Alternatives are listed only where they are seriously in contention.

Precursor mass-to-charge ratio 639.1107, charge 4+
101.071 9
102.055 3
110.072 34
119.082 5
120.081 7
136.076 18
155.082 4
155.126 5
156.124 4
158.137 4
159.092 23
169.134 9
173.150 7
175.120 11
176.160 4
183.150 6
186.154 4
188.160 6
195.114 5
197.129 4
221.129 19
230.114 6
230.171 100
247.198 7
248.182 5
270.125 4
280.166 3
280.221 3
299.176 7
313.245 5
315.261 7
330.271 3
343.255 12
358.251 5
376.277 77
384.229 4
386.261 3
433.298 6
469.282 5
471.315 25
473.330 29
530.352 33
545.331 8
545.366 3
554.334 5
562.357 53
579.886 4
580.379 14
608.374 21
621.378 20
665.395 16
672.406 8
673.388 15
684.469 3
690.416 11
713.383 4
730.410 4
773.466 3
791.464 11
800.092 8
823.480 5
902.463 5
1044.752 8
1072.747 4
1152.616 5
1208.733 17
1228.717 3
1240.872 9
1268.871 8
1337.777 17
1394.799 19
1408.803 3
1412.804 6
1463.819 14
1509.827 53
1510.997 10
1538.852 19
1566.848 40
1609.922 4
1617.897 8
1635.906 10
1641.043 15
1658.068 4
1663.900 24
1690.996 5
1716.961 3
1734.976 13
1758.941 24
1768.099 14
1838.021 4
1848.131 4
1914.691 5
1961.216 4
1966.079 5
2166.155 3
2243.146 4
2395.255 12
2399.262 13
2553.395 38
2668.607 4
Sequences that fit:
* [+229.1629]-IQHGWK[+229.1629]EGN[+0.9840]GPVTQWK[+229.1629]: 0.98
PTMs: a TMT 6/10/11-plex tag on the N-terminus, a TMT 6/10/11-plex tag on K6, deamidation on N9 and a TMT 6/10/11-plex tag on K16; Monoisotopic mass: 2552.4108 Da; Precursor error: +1.1 ppm; Cleavages seen: 14 of 15; Source protein: Spindlin-1 (SPIN1, Q9Y657); Position in protein: 58-73; Species: Homo sapiens; Precursor neutral mass: 2552.414 Da; Order not fixed by the main ion series: W5-K6
Annotation: immonium Q at 101.071, immonium E at 102.055, immonium H at 110.072, internal GP at 155.082, immonium W at 159.092, internal PV-CO at 169.134, internal PV at 197.129, internal TQ at 230.114, intact tag at 230.171, a1 at 315.261, b1 at 343.255, y1 at 376.277, b2 at 471.315, y2-NH3 at 545.331, y2 at 562.357, a3 at 580.379, b3 at 608.374, b4 at 665.395, y3-H2O at 672.406, y3-NH3 at 673.388, y3 at 690.416, internal GWK[+229.1629]E at 730.410, y4 at 791.464, b6 at 1208.733, b7 at 1337.777, b8 at 1394.799, b9 at 1509.827, a10 at 1538.852, b10 at 1566.848, a11 at 1635.906, b11 at 1663.900

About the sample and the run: The analysed material came from Homo sapiens. Sample details: strain: iPSC line with NKX2-1 GFP and SFTPC tdTomato reporters; material: iPSC-derived alveolar epithelial type 2 cells; genotype: doxycycline-inducible KRAS G12D in AAVS1; extract: whole proteome; tmt mix: doxycycline vs vehicle. Cleaved with trypsin. Run on Q Exactive HF-X. Peaks come from MaxQuant's processed lists, in which most multiply charged fragments are given as 1+.